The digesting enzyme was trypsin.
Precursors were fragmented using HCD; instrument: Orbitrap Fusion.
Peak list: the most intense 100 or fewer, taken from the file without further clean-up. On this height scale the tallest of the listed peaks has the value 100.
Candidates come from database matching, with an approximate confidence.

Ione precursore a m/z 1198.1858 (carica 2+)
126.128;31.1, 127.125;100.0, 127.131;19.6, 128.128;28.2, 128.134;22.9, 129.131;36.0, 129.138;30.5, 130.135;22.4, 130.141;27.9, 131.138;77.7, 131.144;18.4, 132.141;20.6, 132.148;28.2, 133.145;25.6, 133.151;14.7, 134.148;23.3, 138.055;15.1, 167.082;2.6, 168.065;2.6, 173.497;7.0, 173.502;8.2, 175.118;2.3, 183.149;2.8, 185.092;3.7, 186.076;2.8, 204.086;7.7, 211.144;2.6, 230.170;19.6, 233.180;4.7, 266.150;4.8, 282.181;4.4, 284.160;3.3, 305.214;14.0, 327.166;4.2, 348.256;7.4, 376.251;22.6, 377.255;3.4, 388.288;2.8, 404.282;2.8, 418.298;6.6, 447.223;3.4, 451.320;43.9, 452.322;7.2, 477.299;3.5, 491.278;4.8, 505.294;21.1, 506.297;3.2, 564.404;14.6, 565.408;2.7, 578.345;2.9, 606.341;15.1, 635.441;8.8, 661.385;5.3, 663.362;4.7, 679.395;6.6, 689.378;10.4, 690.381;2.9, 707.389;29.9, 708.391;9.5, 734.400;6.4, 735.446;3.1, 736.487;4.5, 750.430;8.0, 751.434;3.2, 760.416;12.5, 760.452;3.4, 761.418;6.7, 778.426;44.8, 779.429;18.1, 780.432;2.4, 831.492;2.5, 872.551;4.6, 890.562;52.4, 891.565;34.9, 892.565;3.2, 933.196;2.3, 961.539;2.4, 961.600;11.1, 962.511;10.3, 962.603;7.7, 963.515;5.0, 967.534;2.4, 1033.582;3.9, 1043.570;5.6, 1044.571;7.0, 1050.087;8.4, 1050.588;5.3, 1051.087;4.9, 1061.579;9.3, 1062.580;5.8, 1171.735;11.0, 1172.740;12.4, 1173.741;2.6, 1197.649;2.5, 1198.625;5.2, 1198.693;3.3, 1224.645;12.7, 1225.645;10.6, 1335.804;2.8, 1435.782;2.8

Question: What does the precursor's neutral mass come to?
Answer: With 1.00728 as the proton mass, (m/z − 1.00728) × 2 = 2394.357 Da.

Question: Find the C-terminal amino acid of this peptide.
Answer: Lysine (K).

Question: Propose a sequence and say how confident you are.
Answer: {"[+304.2071]-AETTAPSVYPLAPGTALK[+304.2071]": 0.99}

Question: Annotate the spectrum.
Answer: 451.320: y1 | 564.404: y2 | 635.441: y3 | 736.487: y4 | 890.562: y6 | 961.600: y7 | 1171.735: y9 | 376.251: b1 | 505.294: b2 | 606.341: b3 | 707.389: b4 | 778.426: b5 | 962.511: b7 | 1061.579: b8 | 1224.645: b9 | 872.551: y6-H2O | 689.378: b4-H2O | 760.416: b5-H2O | 1043.570: b8-H2O | 348.256: a1 | 477.299: a2 | 578.345: a3 | 679.395: a4 | 750.430: a5 | 1033.582: a8 | 167.082: internal-PS-H2O | 183.149: internal-PL-CO | 185.092: internal-PS | 211.144: internal-PL | 266.150: internal-PSV-H2O | 282.181: internal-PLA | 284.160: internal-PSV | 327.166: internal-APGT | 447.223: internal-PSVY | 305.214: tag ion | 126.128: reporter | 127.125: reporter | 127.131: reporter | 128.128: reporter | 128.134: reporter | 129.131: reporter | 129.138: reporter | 130.135: reporter | 130.141: reporter | 131.138: reporter | 131.144: reporter | 132.141: reporter | 132.148: reporter | 133.145: reporter | 133.151: reporter | 134.148: reporter | 377.255: b1 13C | 452.322: y1 13C | 506.297: b2 13C | 565.408: y2 13C | 690.381: b4-H2O 13C | 708.391: b4 13C | 751.434: a5 13C | 761.418: b5-H2O 13C | 779.429: b5 13C | 780.432: b5 13C2 | 891.565: y6 13C | 892.565: y6 13C2 | 962.603: y7 13C | 963.515: b7 13C | 1044.571: b8-H2O 13C | 1062.580: b8 13C | 1172.740: y9 13C | 1173.741: y9 13C2 | 1225.645: b9 13C

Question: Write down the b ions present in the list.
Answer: b1, b2, b3, b4, b5, b7, b8 and b9.

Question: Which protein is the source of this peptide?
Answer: Ig gamma-2A chain C region (Igg-2a, P20760), residues 1 to 18 (other genes whose proteins hold it: 4).

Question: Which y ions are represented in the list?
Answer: y1, y2, y3, y4, y6, y7 and y9.

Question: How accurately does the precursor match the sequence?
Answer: Expected m/z 1198.1901; deviation -3.6 ppm.